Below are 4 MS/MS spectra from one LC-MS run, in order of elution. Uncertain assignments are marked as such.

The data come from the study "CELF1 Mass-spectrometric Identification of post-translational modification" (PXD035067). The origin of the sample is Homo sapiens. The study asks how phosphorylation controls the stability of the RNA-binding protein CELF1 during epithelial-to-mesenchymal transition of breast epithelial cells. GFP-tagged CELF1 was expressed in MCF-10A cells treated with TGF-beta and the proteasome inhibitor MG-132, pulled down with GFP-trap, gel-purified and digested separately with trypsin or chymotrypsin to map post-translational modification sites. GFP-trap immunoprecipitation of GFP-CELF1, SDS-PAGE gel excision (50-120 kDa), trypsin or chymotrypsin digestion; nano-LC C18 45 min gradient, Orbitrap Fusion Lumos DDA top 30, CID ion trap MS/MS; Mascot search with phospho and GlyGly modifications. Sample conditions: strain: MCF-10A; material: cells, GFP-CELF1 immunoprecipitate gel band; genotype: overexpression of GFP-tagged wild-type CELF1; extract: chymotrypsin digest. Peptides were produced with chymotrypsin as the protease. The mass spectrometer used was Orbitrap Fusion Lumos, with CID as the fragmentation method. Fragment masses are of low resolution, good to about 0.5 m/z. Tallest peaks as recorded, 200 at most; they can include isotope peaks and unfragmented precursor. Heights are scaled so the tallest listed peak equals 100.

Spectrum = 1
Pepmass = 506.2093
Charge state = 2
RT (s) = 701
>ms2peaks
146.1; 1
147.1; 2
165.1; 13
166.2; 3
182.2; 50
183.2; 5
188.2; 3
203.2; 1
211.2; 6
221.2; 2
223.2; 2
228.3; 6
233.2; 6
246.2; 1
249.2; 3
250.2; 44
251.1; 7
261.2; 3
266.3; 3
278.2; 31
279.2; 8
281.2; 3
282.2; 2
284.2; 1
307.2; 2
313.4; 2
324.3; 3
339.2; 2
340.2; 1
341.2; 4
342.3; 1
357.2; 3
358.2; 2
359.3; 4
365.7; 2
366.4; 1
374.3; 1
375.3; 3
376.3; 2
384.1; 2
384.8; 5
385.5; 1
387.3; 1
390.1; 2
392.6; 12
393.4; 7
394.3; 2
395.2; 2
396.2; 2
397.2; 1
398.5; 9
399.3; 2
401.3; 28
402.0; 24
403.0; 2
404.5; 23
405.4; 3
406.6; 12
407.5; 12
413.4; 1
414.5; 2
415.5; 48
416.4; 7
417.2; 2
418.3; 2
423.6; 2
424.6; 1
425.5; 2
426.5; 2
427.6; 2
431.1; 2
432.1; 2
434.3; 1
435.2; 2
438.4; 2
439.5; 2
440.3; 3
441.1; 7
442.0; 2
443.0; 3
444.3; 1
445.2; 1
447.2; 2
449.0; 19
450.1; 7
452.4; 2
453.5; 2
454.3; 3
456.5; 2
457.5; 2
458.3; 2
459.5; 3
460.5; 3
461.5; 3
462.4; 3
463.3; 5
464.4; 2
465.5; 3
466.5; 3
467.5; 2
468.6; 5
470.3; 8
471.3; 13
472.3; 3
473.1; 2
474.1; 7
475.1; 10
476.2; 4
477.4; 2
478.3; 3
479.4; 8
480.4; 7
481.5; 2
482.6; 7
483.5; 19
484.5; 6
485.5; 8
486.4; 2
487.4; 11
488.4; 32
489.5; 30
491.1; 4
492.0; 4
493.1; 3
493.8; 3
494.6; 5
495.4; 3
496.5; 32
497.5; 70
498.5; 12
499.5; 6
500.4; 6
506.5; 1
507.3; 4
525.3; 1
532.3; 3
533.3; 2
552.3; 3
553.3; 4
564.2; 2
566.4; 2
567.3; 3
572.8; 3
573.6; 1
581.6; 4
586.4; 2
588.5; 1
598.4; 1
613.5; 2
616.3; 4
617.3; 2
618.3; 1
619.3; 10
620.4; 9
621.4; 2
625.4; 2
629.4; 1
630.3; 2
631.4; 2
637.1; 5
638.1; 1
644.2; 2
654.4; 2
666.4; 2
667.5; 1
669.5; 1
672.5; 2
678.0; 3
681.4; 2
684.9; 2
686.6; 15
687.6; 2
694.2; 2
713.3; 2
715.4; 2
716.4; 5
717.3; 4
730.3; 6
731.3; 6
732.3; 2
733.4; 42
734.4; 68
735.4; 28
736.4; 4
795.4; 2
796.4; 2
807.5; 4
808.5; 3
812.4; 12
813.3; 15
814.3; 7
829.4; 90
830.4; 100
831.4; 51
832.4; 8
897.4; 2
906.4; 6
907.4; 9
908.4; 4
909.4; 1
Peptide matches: {"NYN(+0.98)SHNVY": 0.60, "NYNSHN(+0.98)VY": 0.35}
Localization is not certain.
Protein's organism: Aequorea victoria
Matched peaks, taking the likeliest candidate: b7 = 830.4, prec-18^2+ = 497.5, y6 = 734.4, b7 isotope = 831.4, y1 = 182.2, a2 = 250.2, b2 = 278.2, y6 isotope = 735.4, b7-17 = 813.3, b7-18 = 812.4, y5 = 619.3, b7-17 isotope = 814.3, b6 = 731.3, y6-18 = 716.4, y2 = 281.2, b2-17 = 261.2, y4 = 532.3, b6 isotope = 732.3

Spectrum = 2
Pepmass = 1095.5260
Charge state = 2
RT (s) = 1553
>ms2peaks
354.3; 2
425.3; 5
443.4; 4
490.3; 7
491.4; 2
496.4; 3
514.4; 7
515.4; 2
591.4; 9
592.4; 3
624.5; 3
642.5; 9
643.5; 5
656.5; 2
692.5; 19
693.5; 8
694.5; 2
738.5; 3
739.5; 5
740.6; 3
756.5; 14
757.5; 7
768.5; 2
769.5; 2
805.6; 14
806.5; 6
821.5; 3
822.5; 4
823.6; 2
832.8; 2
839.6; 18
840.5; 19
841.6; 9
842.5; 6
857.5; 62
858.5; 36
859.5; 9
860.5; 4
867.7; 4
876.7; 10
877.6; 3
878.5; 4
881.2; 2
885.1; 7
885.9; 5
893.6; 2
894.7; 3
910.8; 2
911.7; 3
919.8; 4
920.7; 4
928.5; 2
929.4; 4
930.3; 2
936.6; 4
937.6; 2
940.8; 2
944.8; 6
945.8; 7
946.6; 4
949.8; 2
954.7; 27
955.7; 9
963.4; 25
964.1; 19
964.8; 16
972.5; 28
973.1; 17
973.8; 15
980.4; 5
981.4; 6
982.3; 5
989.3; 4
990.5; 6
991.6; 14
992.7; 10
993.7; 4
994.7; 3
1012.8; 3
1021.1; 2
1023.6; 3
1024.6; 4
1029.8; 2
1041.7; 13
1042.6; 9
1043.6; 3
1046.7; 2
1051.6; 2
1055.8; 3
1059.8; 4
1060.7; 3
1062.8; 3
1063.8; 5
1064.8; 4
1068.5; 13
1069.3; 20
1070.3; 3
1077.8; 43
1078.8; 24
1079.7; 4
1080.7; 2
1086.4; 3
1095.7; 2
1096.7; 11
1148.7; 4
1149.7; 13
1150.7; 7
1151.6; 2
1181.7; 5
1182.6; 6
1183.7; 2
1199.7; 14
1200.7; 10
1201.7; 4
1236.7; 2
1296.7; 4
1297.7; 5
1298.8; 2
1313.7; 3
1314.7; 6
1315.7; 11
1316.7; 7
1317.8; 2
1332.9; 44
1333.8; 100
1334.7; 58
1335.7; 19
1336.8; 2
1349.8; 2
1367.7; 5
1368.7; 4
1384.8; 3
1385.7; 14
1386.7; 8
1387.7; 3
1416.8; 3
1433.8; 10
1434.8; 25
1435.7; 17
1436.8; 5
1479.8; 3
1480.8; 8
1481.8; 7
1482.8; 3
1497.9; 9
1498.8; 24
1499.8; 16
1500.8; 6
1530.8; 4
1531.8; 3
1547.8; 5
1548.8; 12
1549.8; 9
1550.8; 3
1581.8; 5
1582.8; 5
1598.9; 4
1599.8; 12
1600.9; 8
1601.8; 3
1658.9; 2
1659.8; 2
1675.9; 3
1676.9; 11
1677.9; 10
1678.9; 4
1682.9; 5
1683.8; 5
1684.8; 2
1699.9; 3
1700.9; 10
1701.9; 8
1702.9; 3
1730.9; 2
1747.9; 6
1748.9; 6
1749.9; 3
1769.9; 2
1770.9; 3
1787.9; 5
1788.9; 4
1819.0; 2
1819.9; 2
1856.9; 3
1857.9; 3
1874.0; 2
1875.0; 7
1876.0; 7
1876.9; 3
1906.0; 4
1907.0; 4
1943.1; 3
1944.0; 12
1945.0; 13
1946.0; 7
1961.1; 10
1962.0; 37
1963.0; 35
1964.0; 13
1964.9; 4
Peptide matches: {"AAAASAAQNTPSGTN(+0.98)ALTTSSSPL": 0.95}
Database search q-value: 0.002
Protein's organism: Homo sapiens
Matched peaks: y14 = 1333.8, b10 = 857.5, y14 isotope = 1334.7, b22 = 1962.0, b10 isotope = 858.5, b22 isotope = 1963.0, y15 = 1434.8, b17 = 1498.8, b10-17 = 840.5, y7 = 692.5, b10-18 = 839.6, y15 isotope = 1435.7, b17 isotope = 1499.8, b9 = 756.5, y8 = 805.6, b14 = 1199.7, y10 = 991.6, b16 = 1385.7, b12 = 1041.7, y12 = 1149.7, y16 = 1548.8, b22-18 = 1944.0, b18 = 1599.8, y14-18 = 1315.7, y17 = 1676.9, y9 = 876.7, b19 = 1700.9, y10 isotope = 992.7, b14 isotope = 1200.7, y17 isotope = 1677.9, b8 = 642.5, y6 = 591.4, b12 isotope = 1042.6, y16 isotope = 1549.8, b10-17 isotope = 841.6, b17-18 = 1480.8, b18 isotope = 1600.9, b16 isotope = 1386.7, y7 isotope = 693.5, b19 isotope = 1701.9, y12 isotope = 1150.7, b9 isotope = 757.5, b21 = 1875.0, b21 isotope = 1876.0, y5 = 490.3, b7 = 514.4, y8 isotope = 806.5, y18 isotope = 1748.9, y18 = 1747.9, b15 = 1314.7, b14-17 = 1182.6, b19-18 = 1682.9, b9-17 = 739.5, b14-18 = 1181.7, b15-17 = 1297.7, b18-18 = 1581.8, b16-18 = 1367.7, b8 isotope = 643.5, b6-18 = 425.3, b20 = 1787.9, y20 = 1906.0, y20 isotope = 1907.0, y16-18 = 1530.8, b20 isotope = 1788.9, b15-18 = 1296.7, b6 = 443.4, b11-18 = 936.6, b12-17 = 1024.6, y9 isotope = 877.6, b9-18 = 738.5, b12-18 = 1023.6, y6 isotope = 592.4, b21-18 = 1856.9, b7-18 = 496.4, y15-18 = 1416.8, b9-17 isotope = 740.6, b8-18 = 624.5, b20-17 = 1770.9, b15-17 isotope = 1298.8, y13 = 1236.7, y17-18 = 1658.9, b7 isotope = 515.4, y19 isotope = 1819.9, b14-17 isotope = 1183.7, y19 = 1819.0, b20-18 = 1769.9, b5-18 = 354.3, y5 isotope = 491.4, y18-17 = 1730.9

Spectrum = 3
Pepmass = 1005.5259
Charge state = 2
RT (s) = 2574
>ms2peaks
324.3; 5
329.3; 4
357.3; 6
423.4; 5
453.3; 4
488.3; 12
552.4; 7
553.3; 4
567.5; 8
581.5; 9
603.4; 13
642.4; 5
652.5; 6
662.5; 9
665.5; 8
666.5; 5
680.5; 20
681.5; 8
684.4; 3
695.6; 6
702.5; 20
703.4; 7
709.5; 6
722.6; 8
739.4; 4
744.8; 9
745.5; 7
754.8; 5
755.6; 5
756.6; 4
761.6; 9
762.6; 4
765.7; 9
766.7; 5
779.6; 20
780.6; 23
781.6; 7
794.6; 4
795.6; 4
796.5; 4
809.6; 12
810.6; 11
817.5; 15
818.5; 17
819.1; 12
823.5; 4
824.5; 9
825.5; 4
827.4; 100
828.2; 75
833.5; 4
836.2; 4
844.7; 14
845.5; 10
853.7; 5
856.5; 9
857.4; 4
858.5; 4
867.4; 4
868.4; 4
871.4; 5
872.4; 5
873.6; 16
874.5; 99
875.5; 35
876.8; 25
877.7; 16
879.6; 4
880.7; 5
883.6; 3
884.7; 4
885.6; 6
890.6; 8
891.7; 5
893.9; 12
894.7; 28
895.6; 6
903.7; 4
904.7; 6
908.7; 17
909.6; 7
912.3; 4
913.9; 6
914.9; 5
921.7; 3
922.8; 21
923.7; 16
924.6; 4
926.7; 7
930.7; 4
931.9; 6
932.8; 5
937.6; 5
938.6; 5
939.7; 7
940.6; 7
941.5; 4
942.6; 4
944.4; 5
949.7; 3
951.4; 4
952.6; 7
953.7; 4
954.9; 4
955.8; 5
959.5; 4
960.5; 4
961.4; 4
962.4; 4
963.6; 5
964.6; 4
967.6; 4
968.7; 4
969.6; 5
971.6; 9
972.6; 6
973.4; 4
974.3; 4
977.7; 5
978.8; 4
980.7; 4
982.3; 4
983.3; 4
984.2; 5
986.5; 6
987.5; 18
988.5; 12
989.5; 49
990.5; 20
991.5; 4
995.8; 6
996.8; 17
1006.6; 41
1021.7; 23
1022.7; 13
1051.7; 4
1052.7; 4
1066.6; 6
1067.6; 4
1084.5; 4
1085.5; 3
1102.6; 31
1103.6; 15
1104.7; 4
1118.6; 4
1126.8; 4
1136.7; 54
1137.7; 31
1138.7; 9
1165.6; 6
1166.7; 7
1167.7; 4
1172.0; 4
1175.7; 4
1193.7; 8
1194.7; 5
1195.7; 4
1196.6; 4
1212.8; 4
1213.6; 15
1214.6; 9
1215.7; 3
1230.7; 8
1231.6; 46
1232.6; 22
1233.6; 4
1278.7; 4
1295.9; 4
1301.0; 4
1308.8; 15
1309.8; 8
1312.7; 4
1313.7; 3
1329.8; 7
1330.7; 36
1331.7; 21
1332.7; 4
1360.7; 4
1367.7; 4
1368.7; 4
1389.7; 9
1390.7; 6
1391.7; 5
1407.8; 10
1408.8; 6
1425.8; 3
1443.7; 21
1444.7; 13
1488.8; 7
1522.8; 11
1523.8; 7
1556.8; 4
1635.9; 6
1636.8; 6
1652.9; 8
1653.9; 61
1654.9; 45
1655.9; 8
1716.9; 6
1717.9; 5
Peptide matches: {"TGVVPILVELDGDVN(+0.98)GHKF": 0.99}
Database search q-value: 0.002
Protein's organism: Aequorea victoria
Matched peaks: y15^2+ = 827.4, y8 = 874.5, y15 = 1653.9, b11 = 1136.7, y9 = 989.5, y11 = 1231.6, y15 isotope = 1654.9, y12 = 1330.7, y8 isotope = 875.5, y10 = 1102.6, b11 isotope = 1137.7, b10 = 1021.7, y11 isotope = 1232.6, y12 isotope = 1331.7, y13 = 1443.7, b8 = 779.6, y6 = 702.5, y9 isotope = 990.5, b7 = 680.5, prec-18^2+ = 996.8, b9 = 908.7, y10 isotope = 1103.6, y11-18 = 1213.6, y7 = 817.5, b13 = 1308.8, y13 isotope = 1444.7, y5 = 603.4, b10 isotope = 1022.7, y4 = 488.3, b15 = 1522.8, b14 = 1407.8, b8-18 = 761.6, b14-18 = 1389.7, y11-18 isotope = 1214.6, y8-18 = 856.5, b7-18 = 662.5, b7 isotope = 681.5, b6 = 567.5, b12 = 1193.7, b13 isotope = 1309.8, b9-18 = 890.6, b9 isotope = 909.6, y6 isotope = 703.4, b15 isotope = 1523.8, b14 isotope = 1408.8, y15-18 = 1635.9, b14-18 isotope = 1390.7, b17 = 1716.9, a7 = 652.5, b4 = 357.3, b12 isotope = 1194.7, b17 isotope = 1717.9, b9-18 isotope = 891.7, y12-18 = 1312.7, y10-18 = 1084.5, a4 = 329.3, b12-18 = 1175.7, b8-18 isotope = 762.6, y14 = 1556.8, y6-18 = 684.4

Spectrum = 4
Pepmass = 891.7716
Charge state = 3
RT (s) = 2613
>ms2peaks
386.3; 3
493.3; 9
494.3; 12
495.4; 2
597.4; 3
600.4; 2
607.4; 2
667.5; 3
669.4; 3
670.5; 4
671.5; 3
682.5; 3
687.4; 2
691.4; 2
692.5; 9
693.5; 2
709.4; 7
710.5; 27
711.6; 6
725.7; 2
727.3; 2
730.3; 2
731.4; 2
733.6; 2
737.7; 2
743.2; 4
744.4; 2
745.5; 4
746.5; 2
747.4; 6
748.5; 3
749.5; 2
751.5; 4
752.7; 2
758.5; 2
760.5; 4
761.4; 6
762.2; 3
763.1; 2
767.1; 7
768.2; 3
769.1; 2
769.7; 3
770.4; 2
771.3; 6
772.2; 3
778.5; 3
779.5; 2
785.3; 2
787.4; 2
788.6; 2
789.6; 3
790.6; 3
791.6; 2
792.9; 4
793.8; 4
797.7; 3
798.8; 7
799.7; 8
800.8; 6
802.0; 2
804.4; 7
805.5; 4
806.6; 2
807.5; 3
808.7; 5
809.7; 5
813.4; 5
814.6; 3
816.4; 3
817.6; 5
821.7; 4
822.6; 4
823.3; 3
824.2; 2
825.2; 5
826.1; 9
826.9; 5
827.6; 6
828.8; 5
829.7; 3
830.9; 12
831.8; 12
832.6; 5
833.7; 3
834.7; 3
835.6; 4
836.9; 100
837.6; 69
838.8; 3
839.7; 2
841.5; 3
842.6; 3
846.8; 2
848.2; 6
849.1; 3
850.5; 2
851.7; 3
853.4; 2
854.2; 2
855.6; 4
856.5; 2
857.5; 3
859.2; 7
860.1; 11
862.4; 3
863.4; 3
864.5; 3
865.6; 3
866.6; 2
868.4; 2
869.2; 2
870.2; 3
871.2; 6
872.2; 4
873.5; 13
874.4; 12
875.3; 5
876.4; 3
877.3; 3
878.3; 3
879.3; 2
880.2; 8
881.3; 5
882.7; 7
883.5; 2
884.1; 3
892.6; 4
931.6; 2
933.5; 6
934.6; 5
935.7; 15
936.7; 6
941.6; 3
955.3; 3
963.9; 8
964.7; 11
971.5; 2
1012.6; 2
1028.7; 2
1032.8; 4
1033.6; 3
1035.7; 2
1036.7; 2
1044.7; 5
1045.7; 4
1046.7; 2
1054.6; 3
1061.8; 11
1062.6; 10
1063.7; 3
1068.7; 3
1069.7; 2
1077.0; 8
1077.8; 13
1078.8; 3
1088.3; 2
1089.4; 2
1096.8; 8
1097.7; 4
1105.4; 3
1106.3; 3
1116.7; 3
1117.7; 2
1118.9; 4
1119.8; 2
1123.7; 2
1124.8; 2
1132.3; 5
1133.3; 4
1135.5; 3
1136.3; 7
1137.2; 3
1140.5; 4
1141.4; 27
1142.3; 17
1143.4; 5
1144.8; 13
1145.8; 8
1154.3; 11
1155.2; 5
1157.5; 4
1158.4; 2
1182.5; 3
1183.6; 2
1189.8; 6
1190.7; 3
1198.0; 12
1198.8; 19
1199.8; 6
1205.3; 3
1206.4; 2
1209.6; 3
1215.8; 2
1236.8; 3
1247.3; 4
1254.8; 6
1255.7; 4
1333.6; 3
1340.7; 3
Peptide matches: {"N(+0.98)QNLLTQQSIGAAGSQKEGPEGANLF": 0.50, "NQN(+0.98)LLTQQSIGAAGSQKEGPEGANLF": 0.30, "NQ(+0.98)NLLTQQSIGAAGSQKEGPEGANLF": 0.05}
Localization is not certain.
Protein's organism: Homo sapiens
Matched peaks, taking the likeliest candidate: b23^2+ = 1141.4, b11 = 1198.8, b18^2+ = 935.7, y10 = 1061.8, b21^2+ = 1077.0, b19^2+ = 963.9, b11 isotope = 1199.8, b9 = 1028.7